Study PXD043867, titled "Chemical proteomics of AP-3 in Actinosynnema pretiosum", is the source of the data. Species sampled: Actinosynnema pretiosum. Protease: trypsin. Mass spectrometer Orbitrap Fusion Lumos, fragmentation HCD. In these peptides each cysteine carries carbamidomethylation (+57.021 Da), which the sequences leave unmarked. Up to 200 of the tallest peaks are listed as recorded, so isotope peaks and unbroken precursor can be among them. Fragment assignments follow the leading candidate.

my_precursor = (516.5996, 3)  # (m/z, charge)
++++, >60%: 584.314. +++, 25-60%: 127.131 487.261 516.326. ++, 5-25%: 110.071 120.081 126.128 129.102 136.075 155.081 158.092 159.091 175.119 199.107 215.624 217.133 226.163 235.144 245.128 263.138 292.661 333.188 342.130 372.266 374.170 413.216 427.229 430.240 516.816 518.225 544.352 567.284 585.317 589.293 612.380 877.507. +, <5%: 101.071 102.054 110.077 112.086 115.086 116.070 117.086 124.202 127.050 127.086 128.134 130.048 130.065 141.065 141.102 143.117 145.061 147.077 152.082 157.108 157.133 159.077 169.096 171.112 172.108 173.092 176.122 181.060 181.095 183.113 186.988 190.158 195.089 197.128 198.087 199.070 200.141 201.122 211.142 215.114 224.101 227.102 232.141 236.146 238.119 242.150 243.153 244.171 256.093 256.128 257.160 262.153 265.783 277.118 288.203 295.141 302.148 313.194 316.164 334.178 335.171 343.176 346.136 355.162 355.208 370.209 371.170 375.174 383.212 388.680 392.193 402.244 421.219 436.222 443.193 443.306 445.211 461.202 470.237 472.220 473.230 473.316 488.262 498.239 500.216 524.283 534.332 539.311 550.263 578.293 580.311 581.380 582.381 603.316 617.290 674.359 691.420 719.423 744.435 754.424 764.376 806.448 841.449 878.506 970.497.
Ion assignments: 102.05: imm. E; 112.09: imm. R-NH3; 120.08: imm. F; 127.05: int(SG-H2O); 127.09: int(PG-CO); 136.08: imm. Y; 141.07: int(TG-H2O); 141.10: int(AP-CO); 143.12: int(GI-CO); 145.06: int(SG); 155.08: int(PG); 157.11: y1-H2O; 158.09: y1-NH3; 159.08: int(TG); 169.10: int(AP); 171.11: int(GI); 175.12: y1; 176.12: y1 isotope; 181.10: int(PT-H2O); 199.11: int(PT); 211.14: int(IP); 215.11: y2-NH3; 215.62: y4++; 232.14: y2; 235.14: a2; 236.15: a2 isotope; 238.12: int(GPT-H2O); 245.13: b2-H2O; 256.13: int(GPT); 263.14: b2; 277.12: int(FE); 292.66: y6++; 316.16: b3-H2O; 333.19: y3; 334.18: b3; 374.17: int(PFE); 375.17: int(PFE) isotope; 413.22: b4-H2O; 430.24: y4; 445.21: int(APFE); 461.20: int(PFES); 470.24: y5-NH3; 487.26: y5; 488.26: y5 isotope; 518.23: int(PFESG); 567.28: y6-NH3; 578.29: b5; 584.31: y6; 585.32: y6 isotope; 754.42: y8; 841.45: y9; 970.50: y10
Best match: VYAPFESGIPGPTGR
Estimated confidence: 99%
Backbone bonds with an ion: 11 of 14 | From protein: Pyruvate carboxylase (KCV87_26065, A0AA45R2K7) | Protein positions: 806-820 | Organism: Actinosynnema pretiosum | Measured neutral mass: 1546.777 Da | Order taken from the database: V1-Y2, P4-F5, G8-I9